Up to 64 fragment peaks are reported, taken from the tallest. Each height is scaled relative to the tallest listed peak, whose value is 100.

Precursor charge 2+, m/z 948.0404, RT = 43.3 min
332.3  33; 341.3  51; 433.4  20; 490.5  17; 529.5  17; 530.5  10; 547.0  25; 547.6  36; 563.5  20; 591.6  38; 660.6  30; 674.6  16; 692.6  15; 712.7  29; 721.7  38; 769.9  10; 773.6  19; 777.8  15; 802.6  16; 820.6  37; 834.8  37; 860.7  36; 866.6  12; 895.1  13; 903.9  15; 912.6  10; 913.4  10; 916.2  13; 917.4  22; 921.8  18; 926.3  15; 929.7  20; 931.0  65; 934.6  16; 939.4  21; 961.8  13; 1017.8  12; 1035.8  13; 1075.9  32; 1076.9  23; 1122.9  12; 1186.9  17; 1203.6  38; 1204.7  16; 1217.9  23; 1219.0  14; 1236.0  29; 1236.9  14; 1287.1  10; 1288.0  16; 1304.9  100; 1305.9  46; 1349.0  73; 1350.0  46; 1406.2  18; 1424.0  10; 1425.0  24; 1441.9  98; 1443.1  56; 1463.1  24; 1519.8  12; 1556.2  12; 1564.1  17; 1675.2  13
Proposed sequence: VQLLHTQNTSLINTK(+57.02)K
Conf.: moderate, 65%
Lower-ranked matches: VQLLHTQNTSLINTKK(+57.02) (very low, 5%); something unlisted (very low, 30%)
The site of the modification is ambiguous.
Neutral mass: 1894.066 Da
Fragment annotation (first sequence):
332.3 y2
341.3 b3
433.4 y3
529.5 y4-H2O or y9-H2O(2+)
547.6 y4
563.5 a5
591.6 b5
660.6 y5
674.6 b6-H2O
692.6 b6
712.7 y12-H2O(2+)
721.7 y12(2+)
773.6 y6
802.6 b7-H2O
820.6 b7
834.8 y14(2+)
860.7 y7
934.6 b8
939.4 p-H2O(2+)
961.8 y8
1017.8 b9-H2O
1035.8 b9
1075.9 y9
1076.9 y9 M+1
1122.9 b10
1186.9 y10-NH3
1203.6 y10
1204.7 y10 M+1
1217.9 b11-H2O
1219.0 b11-H2O M+1
1236.0 b11
1236.9 b11 M+1
1304.9 y11
1305.9 y11 M+1
1349.0 b12
1350.0 b12 M+1
1424.0 y12-H2O
1441.9 y12
1463.1 b13
1564.1 b14

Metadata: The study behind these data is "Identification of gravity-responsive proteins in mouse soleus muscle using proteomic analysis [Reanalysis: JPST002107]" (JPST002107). Sample origin: Mus musculus. Digested with trypsin. Mass spectrometer LTQ Orbitrap Elite, fragmentation CID. MS2 resolution: low (0.5 m/z tolerance).